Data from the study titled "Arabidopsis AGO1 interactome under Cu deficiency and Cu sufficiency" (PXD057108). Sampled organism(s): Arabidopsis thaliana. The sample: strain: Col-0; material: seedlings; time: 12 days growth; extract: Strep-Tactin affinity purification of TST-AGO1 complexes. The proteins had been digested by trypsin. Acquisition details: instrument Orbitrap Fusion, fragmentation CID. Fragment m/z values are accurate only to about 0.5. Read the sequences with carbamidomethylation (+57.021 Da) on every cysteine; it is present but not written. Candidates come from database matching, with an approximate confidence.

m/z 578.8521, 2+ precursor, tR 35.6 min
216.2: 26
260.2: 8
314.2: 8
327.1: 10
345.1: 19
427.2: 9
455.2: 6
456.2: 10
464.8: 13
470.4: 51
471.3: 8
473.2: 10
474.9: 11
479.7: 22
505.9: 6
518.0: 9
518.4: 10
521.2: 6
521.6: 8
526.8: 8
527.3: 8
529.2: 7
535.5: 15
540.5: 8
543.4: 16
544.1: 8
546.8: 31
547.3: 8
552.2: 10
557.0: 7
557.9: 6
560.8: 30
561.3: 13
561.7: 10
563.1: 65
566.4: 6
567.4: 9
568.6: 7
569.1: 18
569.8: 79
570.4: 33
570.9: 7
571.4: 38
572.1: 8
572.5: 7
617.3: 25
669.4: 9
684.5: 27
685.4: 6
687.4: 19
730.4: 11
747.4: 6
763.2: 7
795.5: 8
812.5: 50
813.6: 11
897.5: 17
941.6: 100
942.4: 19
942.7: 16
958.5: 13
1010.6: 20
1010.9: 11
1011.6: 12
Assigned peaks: 687.4 (y_6), 470.4 (b_4), 571.4 (b_5 +T), 684.5 (b_6 +I), 1010.6 (b_9 +PKT), 569.8 (prec-H2O++), 471.3 (b_4 isotope), 685.4 (b_6 isotope)
Proposed sequence: QLIDTIPKTK 75% or QLIDTIKPTK 10%